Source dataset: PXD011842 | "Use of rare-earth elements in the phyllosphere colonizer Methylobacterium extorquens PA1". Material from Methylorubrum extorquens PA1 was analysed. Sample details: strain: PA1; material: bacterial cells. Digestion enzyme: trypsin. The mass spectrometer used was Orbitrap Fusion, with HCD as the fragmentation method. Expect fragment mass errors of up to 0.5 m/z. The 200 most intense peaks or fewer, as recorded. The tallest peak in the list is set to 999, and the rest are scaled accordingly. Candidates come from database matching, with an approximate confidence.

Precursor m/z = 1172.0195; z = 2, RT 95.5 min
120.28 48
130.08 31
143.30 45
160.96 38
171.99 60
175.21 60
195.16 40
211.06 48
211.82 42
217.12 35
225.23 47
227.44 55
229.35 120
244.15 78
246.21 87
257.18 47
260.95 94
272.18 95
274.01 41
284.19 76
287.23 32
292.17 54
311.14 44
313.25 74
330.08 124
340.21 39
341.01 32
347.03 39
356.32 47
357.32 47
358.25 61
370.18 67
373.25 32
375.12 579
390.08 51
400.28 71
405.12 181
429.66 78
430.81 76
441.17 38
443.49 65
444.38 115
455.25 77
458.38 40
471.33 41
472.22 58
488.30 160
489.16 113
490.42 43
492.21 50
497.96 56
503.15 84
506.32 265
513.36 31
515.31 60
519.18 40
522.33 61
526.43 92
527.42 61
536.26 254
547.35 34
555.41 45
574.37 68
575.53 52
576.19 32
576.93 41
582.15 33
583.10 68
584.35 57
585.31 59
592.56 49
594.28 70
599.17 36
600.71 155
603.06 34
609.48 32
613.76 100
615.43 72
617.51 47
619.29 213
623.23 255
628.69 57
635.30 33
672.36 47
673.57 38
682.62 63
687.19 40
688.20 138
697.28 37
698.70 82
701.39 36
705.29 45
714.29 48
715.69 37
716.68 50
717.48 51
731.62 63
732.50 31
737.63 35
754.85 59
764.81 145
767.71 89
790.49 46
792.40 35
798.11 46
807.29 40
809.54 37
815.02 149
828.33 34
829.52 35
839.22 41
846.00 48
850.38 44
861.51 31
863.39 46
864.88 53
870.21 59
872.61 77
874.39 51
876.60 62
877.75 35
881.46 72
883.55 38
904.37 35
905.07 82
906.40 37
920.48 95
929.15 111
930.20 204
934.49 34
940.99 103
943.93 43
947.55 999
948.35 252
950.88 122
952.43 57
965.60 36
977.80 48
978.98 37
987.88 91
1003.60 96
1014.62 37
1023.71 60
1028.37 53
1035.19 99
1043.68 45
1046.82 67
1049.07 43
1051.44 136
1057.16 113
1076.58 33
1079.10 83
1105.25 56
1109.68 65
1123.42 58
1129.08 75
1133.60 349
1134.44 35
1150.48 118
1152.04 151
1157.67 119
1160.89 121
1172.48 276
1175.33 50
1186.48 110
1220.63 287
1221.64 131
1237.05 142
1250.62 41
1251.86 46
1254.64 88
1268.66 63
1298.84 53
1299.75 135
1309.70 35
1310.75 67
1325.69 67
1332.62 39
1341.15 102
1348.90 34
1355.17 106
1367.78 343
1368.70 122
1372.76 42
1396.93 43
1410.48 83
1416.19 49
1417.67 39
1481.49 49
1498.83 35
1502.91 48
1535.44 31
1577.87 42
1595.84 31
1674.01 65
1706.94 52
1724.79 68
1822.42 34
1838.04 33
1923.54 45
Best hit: MNEMIEDIFSGEPNLSMTER (prob. 0.99)
Mods: none
Chemical formula: C97H155N25O36S3
Calculated mass: 2342.0229 Da
Mass error: +0.7 ppm
Share of listed intensity explained: 32%
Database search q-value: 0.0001
Measured neutral mass: 2342.024 Da
Order not shown by the fragments: M1-N2, N14-L15, T18-E19
Peak labels: y1 at 175.21 | b2 at 246.21 | y2-NH3 at 287.23 | b3-H2O at 357.32 | b3-NH3 at 358.25 | b3 at 375.12 | y3 at 405.12 | b4-H2O at 488.30 | b4 at 506.32 | y4 at 536.26 | b5 at 619.29 | y5 at 623.23 | y7 at 850.38 | b7 at 863.39 | y8 at 947.55 | y8 isotope at 948.35 | y9 at 1076.58 | b9 at 1123.42 | y10 at 1133.60 | y10 isotope at 1134.44 | y11 at 1220.63 | y11 isotope at 1221.64 | b11-NH3 at 1250.62 | y12 at 1367.78 | y12 isotope at 1368.70 | y14-H2O at 1577.87 | y14 at 1595.84 | y15 at 1724.79 | y16 at 1838.04